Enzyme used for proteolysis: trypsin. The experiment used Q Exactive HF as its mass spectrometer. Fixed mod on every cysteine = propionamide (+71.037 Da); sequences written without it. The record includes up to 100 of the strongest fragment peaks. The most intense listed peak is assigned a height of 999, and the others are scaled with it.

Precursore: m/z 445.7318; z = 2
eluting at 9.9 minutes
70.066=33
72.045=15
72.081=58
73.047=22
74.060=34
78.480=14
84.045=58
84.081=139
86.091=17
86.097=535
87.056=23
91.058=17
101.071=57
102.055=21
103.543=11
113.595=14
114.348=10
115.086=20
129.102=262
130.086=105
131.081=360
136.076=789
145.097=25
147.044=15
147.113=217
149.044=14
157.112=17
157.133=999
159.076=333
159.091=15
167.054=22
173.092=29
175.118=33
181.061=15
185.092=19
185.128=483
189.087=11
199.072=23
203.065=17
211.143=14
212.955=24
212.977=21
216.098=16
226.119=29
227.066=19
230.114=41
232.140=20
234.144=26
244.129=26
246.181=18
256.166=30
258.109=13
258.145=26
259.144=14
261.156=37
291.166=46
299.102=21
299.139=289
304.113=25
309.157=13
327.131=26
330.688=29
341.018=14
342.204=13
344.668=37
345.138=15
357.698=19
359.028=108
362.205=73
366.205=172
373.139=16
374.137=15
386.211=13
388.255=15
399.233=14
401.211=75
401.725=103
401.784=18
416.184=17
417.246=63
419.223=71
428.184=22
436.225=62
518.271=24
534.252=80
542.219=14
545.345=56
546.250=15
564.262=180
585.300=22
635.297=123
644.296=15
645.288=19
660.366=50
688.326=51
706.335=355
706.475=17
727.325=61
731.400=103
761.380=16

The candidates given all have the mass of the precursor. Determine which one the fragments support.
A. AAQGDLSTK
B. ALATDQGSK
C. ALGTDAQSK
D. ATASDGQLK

It's B: ALATDQGSK. b and y ions matched to peaks: 1 for A, 9 for B, 5 for C and 4 for D.

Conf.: 0.99
Fragment ions: y1 = 147.113; y2 = 234.144; y3 = 291.166; y4 = 419.223; y5 = 534.252; y6 = 635.297; y7 = 706.335; b2 = 185.128; b3 = 256.166; y1-H2O = 129.102; y1-NH3 = 130.086; y4-H2O = 401.211; y7-H2O = 688.326; y7-H2O++ = 344.668; b8-NH3 = 727.325; a2 = 157.133; int AT-CO = 145.097; int AT = 173.092; int TDQ-H2O = 327.131; int TDQ = 345.138; immonium T = 74.060; immonium Q-NH3 = 84.045; immonium K-NH3 = 84.081; immonium L/I = 86.097; immonium Q = 101.071